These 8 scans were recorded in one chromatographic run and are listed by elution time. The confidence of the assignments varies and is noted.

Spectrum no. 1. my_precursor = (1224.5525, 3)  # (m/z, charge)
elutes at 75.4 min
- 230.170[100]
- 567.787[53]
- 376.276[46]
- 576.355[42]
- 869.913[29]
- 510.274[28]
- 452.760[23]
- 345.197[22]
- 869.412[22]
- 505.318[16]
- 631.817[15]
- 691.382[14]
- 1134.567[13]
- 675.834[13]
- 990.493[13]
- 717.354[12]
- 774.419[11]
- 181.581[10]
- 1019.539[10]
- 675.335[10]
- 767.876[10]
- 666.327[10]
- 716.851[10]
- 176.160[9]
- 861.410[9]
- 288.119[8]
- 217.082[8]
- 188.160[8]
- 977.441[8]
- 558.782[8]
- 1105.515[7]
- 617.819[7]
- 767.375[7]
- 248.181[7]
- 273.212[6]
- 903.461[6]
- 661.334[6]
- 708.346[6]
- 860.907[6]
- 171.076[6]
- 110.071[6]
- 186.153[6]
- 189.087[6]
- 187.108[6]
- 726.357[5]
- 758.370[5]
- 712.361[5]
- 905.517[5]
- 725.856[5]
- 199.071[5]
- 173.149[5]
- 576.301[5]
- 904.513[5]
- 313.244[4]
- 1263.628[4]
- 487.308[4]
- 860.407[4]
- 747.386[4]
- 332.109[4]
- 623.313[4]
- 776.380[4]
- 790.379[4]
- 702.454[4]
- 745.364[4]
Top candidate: (tmt)-DK(tmt)SDDDQSTTADVLSTDTDDSET(ph)DAEK(tmt), fairly high; (tmt)-DK(tmt)SDDDQSTTADVLSTDTDDS(ph)ETDAEK(tmt), very low
These differ only in where the modification sits.
Molecular formula: C136[13C]12H239N33[15N]3O69P | Calculated mass: 3670.6351 Da | Matched intensity: 83% | Cleavages seen: 14 of 26 | Protein match: Rhoptry neck protein 3 (PF3D7_1252100, Q8I4R5) | Residues the ladder does not order: S3-D4, A11-D12, V13-T23
Interpreted peaks (top candidate): y1 at 376.276, y2 at 505.318, y3 at 576.355, y4 at 691.382, b1 at 345.197, b2 at 702.454, b4 at 904.513, b4++ at 452.760, b5 at 1019.539, b5++ at 510.274, b6 at 1134.567, b6++ at 567.787, b7++ at 631.817, b8++ at 675.335, b9++ at 725.856, b10++ at 776.380, b12++ at 869.412, y2-H2O at 487.308, y5-H3PO4 at 774.419, y6-H3PO4 at 903.461, y7-H3PO4 at 990.493, y8-H3PO4 at 1105.515, b6-H2O++ at 558.782, b8-H2O++ at 666.327, b9-H2O++ at 716.851, b10-H2O++ at 767.375, b12-H2O++ at 860.407, b12-NH3++ at 860.907, ST-H2O internal at 171.076, ST internal at 189.087, TD-H2O internal at 199.071, TD internal at 217.082, TAD internal at 288.119, DTD internal at 332.109, whole tag at 230.170, b8++ isotope at 675.834, b9-H2O++ isotope at 717.354, b9++ isotope at 726.357, b10-H2O++ isotope at 767.876, b12-NH3++ isotope at 861.410, b12++ isotope at 869.913, b4 isotope at 905.517

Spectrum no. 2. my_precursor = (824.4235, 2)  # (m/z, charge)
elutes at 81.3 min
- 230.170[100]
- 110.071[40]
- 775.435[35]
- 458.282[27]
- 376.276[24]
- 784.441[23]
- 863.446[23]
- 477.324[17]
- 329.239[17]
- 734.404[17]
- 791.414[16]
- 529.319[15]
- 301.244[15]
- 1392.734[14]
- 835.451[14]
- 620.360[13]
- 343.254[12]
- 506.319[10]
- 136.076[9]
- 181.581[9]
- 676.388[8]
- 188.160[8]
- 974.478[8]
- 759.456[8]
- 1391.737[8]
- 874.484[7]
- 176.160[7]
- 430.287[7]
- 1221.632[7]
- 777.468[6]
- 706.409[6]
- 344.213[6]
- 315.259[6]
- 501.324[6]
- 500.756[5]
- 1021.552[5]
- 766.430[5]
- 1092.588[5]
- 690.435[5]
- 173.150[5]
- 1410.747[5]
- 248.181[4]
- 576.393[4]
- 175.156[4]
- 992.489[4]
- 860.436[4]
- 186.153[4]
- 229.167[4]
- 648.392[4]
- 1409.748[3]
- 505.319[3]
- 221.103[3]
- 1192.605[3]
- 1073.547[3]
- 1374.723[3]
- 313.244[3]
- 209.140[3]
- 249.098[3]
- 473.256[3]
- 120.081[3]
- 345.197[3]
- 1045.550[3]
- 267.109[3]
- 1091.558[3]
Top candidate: (tmt)-VEAFDS(ph)NVTK(tmt), high
Molecular formula: C64[13C]8H117N14[15N]2O25P | Calculated mass: 1646.8322 Da | Matched intensity: 53% | Cleavages seen: 9 of 9 | Protein match: Ribosome associated membrane protein RAMP4, putative (PF3D7_0219400.1, Q8I655) | Residues the ladder does not order: none
Interpreted peaks: y1 at 376.276, y2 at 477.324, y3 at 576.393, y4 at 690.435, b1 at 329.239, b2 at 458.282, b3 at 529.319, b4 at 676.388, b5 at 791.414, y5-H3PO4 at 759.456, y6-H3PO4 at 874.484, y7-H3PO4 at 1021.552, y8-H3PO4 at 1092.588, y9-H3PO4 at 1221.632, b6-H3PO4 at 860.436, b7-H3PO4 at 974.478, b8-H3PO4 at 1073.547, a1 at 301.244, a2 at 430.287, a3 at 501.324, a4 at 648.392, precursor-H3PO4++ at 775.435, immonium F at 120.081, whole tag at 230.170

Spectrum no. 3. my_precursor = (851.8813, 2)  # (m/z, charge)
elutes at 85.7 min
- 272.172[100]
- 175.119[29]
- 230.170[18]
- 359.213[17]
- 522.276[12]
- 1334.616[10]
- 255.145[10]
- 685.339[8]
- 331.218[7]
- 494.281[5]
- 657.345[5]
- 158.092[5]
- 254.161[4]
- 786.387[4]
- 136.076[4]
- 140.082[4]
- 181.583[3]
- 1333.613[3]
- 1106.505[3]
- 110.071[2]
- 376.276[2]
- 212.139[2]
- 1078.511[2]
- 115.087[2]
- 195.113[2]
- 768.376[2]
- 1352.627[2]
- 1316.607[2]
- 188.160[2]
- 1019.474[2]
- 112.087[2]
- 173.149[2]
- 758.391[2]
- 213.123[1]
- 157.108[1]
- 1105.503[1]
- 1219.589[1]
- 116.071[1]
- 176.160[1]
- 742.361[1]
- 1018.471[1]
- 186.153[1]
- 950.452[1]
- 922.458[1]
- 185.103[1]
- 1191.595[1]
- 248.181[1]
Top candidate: (tmt)-EYYTYS(ph)SIDPR, medium; (tmt)-EYYTYSS(ph)IDPR, very low
These differ only in where the modification sits.
Protein match: Inner membrane complex protein (PF3D7_1345600, A0A5K1K8Y1)
Interpreted peaks (top candidate): y1 at 175.119, y2 at 272.172, b1 at 359.213, b2 at 522.276, b3 at 685.339, b4 at 786.387, y1-H2O at 157.108, y1-NH3 at 158.092, y2-H2O at 254.161, y2-NH3 at 255.145, b4-H2O at 768.376, b6-H3PO4 at 1018.471, b7-H3PO4 at 1105.503, b9-H3PO4 at 1333.613, a1 at 331.218, a2 at 494.281, a3 at 657.345, a4 at 758.391, immonium R-NH3 at 112.087, immonium Y at 136.076, whole tag at 230.170

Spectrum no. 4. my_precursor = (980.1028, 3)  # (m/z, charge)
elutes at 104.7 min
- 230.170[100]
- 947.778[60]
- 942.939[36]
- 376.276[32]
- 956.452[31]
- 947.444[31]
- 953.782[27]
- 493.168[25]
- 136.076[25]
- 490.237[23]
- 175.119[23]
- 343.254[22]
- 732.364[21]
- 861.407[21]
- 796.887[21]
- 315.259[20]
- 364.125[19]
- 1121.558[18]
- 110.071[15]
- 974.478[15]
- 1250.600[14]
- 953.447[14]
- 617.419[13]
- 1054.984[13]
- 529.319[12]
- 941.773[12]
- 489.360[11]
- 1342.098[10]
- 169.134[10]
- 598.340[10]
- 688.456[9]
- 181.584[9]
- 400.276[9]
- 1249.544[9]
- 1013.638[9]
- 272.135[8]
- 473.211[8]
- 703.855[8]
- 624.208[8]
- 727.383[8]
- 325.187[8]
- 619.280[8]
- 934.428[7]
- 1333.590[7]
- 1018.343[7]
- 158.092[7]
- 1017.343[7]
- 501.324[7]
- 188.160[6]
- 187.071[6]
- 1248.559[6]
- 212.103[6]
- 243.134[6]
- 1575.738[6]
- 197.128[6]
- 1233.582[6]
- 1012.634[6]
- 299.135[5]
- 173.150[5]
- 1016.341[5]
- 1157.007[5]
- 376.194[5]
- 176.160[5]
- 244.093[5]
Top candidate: (tmt)-IGES(ph)ENDYEGEREFLELENSNR, high
Molecular formula: C117[13C]4H186N32[15N]O50P | Calculated mass: 2937.2868 Da | Matched intensity: 66% | Cleavages seen: 14 of 21 | Protein match: Zinc finger protein, putative (PF3D7_1008100, Q8IJW2) | Residues the ladder does not order: S4-D7, Y8-E9, G10-E11, F14-L15, S20-N21
Interpreted peaks: y1 at 175.119, y3 at 376.194, y4 at 490.237, y5 at 619.280, y6 at 732.364, y7 at 861.407, y9 at 1121.558, y10 at 1250.600, y11++ at 703.855, y13++ at 796.887, y15++ at 942.939, b1 at 343.254, b2 at 400.276, b3 at 529.319, y1-NH3 at 158.092, y2-NH3 at 272.135, y4-NH3 at 473.211, y10-NH3 at 1233.582, y13-NH3 at 1575.738, y15-NH3++ at 934.428, y21-H3PO4++ at 1249.544, b4-H3PO4 at 598.340, b5-H3PO4 at 727.383, b7-H3PO4 at 956.452, b9-H3PO4 at 1248.559, b16-H3PO4++ at 1054.984, a1 at 315.259, a3 at 501.324, precursor-H3PO4+++ at 947.444, GE internal at 187.071, LE internal at 243.134, EN internal at 244.093, immonium Y at 136.076, whole tag at 230.170, precursor-H3PO4+++ isotope at 947.778

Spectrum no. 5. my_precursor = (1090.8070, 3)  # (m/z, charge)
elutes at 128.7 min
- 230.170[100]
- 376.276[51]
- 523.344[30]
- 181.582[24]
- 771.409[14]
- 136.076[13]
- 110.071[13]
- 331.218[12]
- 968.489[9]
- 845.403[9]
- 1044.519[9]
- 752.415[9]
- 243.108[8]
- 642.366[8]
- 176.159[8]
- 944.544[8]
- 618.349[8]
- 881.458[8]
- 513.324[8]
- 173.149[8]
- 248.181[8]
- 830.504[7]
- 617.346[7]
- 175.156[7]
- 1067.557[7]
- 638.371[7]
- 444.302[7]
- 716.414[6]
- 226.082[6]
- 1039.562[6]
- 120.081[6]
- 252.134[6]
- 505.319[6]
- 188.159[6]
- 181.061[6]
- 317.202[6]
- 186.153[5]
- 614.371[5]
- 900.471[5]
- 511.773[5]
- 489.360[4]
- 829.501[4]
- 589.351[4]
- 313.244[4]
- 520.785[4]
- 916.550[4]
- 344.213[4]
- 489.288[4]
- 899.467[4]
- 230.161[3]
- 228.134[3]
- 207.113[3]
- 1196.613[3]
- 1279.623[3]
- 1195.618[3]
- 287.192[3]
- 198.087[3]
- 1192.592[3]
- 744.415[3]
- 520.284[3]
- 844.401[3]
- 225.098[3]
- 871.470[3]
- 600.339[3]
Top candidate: (tmt)-TLS(ph)EEQS(ph)VQNMNQNSFYENDFK(tmt), low; (tmt)-TLS(ph)EEQSVQNMNQNS(ph)FYENDFK(tmt), very low
These differ only in where the modification sits.
Protein match: Uncharacterized protein (PF3D7_1442400, Q8IL47)
Interpreted peaks (top candidate): y1 at 376.276, y2 at 523.344, y3 at 638.371, y4 at 752.415, y5 at 881.458, y6 at 1044.519, b1 at 331.218, b2 at 444.302, b3-H3PO4 at 513.324, b4-H3PO4 at 642.366, b5-H3PO4 at 771.409, b6-H3PO4 at 899.467, immonium F at 120.081, immonium Y at 136.076, whole tag at 230.170

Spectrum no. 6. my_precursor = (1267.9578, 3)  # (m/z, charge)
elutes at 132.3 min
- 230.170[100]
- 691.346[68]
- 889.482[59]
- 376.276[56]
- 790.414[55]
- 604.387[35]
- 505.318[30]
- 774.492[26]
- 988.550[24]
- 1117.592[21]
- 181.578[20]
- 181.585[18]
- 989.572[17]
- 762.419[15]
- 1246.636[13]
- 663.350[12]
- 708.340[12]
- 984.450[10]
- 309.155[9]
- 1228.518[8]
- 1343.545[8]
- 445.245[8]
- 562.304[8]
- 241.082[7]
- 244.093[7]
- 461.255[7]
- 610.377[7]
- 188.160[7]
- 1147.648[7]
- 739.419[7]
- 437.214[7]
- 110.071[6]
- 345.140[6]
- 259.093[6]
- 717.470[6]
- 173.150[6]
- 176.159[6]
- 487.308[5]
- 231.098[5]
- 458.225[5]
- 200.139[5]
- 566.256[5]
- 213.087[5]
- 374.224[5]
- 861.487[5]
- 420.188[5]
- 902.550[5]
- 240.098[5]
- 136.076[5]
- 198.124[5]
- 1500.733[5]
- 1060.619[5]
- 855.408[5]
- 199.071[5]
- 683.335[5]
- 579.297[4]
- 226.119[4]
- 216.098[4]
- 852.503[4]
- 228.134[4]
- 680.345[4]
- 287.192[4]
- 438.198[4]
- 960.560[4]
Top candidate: (tmt)-GSSTEVVVEEQGS(ph)VTENLLEEESASQGIVEK(tmt), medium; (tmt)-GSSTEVVVEEQGSVT(ph)ENLLEEESASQGIVEK(tmt), very low
These differ only in where the modification sits.
Protein match: Antigen 332, DBL-like protein (PF3D7_1149000, Q8IHN4)
Interpreted peaks (top candidate): y1 at 376.276, y2 at 505.318, y3 at 604.387, y4 at 717.470, y5 at 774.492, y6 at 902.550, y8 at 1060.619, y9 at 1147.648, b1 at 287.192, b2 at 374.224, b3 at 461.255, b4 at 562.304, b5 at 691.346, b6 at 790.414, b7 at 889.482, b8 at 988.550, b9 at 1117.592, b10 at 1246.636, y2-H2O at 487.308, b13-H3PO4 at 1500.733, a5 at 663.350, a6 at 762.419, a7 at 861.487, a8 at 960.560, NL-CO internal at 200.139, TE-H2O internal at 213.087, SQ internal at 216.098, NL internal at 228.134, TE internal at 231.098, EE-H2O internal at 241.082, EN internal at 244.093, EE internal at 259.093, TEN internal at 345.140, TENL internal at 458.225, whole tag at 230.170

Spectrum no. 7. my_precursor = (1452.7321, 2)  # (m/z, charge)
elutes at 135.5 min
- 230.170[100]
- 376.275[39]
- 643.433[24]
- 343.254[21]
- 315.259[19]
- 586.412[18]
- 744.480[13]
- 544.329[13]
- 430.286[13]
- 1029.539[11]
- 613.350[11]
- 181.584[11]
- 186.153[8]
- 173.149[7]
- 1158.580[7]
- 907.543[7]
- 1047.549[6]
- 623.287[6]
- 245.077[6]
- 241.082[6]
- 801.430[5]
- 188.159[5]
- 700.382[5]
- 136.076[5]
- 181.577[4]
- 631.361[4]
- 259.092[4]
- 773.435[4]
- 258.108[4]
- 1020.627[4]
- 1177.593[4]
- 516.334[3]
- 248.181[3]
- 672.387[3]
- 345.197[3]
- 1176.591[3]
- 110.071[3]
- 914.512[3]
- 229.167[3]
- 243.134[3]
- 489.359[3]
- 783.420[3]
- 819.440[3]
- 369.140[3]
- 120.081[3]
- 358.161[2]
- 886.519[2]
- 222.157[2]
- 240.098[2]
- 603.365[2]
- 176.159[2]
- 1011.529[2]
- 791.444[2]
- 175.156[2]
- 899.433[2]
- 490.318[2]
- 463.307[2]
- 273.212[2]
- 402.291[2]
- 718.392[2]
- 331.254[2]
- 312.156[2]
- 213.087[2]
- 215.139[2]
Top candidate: (tmt)-ISNSST(ph)IDEIEEEQLYTGPLK(tmt), fairly high; (tmt)-ISNSS(ph)TIDEIEEEQLYTGPLK(tmt), very low
These differ only in where the modification sits.
Molecular formula: C118[13C]8H205N26[15N]2O47P | Calculated mass: 2903.4459 Da | Matched intensity: 76% | Cleavages seen: 12 of 20 | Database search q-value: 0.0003 | Protein match: DNA repair protein RAD51 homolog (PF3D7_1107400, Q8IIS8) | Residues the ladder does not order: T6-Q14
Interpreted peaks (top candidate): y1 at 376.275, y2 at 489.359, y3 at 586.412, y4 at 643.433, y5 at 744.480, y6 at 907.543, y7 at 1020.627, b1 at 343.254, b2 at 430.286, b3 at 544.329, b4 at 631.361, b5 at 718.392, b4-H2O at 613.350, b5-H2O at 700.382, b6-H3PO4 at 801.430, b7-H3PO4 at 914.512, b8-H3PO4 at 1029.539, b9-H3PO4 at 1158.580, a1 at 315.259, a2 at 402.291, a3 at 516.334, a4 at 603.365, EI-CO internal at 215.139, EQ-H2O internal at 240.098, EE-H2O internal at 241.082, EI internal at 243.134, DE internal at 245.077, EQ internal at 258.108, EE internal at 259.092, IDE internal at 358.161, immonium Y at 136.076, whole tag at 230.170

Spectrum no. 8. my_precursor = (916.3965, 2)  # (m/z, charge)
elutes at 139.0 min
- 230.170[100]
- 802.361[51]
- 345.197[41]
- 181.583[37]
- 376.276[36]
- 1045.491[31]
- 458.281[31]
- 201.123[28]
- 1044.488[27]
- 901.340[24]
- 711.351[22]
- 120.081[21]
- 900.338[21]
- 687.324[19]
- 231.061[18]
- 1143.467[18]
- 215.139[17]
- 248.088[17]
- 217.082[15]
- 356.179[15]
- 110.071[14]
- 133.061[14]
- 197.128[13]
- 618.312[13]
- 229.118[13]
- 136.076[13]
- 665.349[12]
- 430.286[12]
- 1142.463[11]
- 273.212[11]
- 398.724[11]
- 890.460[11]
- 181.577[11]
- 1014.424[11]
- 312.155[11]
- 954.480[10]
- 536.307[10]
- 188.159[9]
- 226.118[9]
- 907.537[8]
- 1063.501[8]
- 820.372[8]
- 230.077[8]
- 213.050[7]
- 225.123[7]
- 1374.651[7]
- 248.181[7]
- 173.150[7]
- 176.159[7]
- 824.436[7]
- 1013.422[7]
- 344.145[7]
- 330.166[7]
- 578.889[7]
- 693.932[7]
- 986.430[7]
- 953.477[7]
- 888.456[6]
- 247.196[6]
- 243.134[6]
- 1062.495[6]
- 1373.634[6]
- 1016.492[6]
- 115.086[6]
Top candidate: (tmt)-DIC(cam)S(ph)DIELTDIDN, high
Molecular formula: C69[13C]4H120N16[15N]O33PS | Calculated mass: 1830.7797 Da | Matched intensity: 44% | Cleavages seen: 8 of 12 | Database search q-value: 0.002 | Protein match: Uncharacterized protein (PF3D7_1328300, Q8IE43) | Residues the ladder does not order: S4-D5, L8-I11
Interpreted peaks: y1 at 133.061, y2 at 248.088, b1 at 345.197, b2 at 458.281, b3 at 618.312, b5 at 900.338, b6 at 1013.422, b7 at 1142.463, y2-H2O at 230.077, y2-NH3 at 231.061, y3-NH3 at 344.145, b5-H3PO4 at 802.361, b7-H3PO4 at 1044.488, b10-H3PO4 at 1373.634, a2 at 430.286, LTD-H2O internal at 312.155, LTD internal at 330.166, whole tag at 230.170, b7-H3PO4 isotope at 1045.491

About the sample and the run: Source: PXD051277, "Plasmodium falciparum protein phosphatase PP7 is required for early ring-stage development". Biological source: Plasmodium falciparum 3D7. The sample: strain: 3D7 DiCre PP7-HA:loxP; material: schizonts (saponin-lysed parasite pellet); medium: RPMI 1640 with Albumax II in human erythrocytes; extract: SMOAC phosphopeptide enrichment, basic reversed-phase fractionation; tmt channels: vehicle (DMSO) vs rapamycin-induced PP7 disruption, 5 each; fraction: fraction 4. Digested with trypsin. These are HCD spectra acquired on Orbitrap Eclipse.